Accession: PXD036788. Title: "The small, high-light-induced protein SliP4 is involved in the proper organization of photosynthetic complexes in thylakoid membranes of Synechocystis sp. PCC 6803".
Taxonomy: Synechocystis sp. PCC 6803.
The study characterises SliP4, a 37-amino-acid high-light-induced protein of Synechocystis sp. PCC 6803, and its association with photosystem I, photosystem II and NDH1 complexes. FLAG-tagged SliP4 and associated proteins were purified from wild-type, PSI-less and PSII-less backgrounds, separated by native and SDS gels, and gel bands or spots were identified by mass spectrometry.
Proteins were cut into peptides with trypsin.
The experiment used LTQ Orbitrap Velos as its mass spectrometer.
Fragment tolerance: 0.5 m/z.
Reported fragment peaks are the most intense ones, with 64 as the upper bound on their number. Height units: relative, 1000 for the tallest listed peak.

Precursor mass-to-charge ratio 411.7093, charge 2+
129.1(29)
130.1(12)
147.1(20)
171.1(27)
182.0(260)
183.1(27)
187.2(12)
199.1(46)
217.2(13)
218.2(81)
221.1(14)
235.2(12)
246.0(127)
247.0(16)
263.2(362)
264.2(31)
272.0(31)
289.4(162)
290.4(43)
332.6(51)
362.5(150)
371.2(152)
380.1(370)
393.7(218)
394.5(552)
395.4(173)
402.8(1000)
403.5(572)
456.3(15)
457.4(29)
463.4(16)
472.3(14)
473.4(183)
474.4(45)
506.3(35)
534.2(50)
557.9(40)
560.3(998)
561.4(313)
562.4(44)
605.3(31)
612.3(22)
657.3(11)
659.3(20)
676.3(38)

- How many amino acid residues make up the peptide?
  It contains 8 residues.

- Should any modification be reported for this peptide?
  Yes. On the peptide: oxidation on M2.

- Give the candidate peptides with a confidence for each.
  DM(ox)SAIAAK
Reliability: 90%
Lower-ranked matches: none close

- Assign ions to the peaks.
  402.8 is p-H2O++ | 560.3 is y6 | 263.2 is b2 | 561.4 is y6 iso1 | 473.4 is y5 | 289.4 is y3 | 218.2 is y2 | 534.2 is b5 | 474.4 is y5 iso1 | 676.3 is b7 | 506.3 is a5 | 605.3 is b6 | 129.1 is y1-H2O

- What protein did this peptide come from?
  NAD(P)H-quinone oxidoreductase chain 4-1 (ndhD1, P32421), residues 195 to 202.

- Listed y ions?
  y2, y3, y5 and y6.

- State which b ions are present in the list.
  b2, b5, b6 and b7.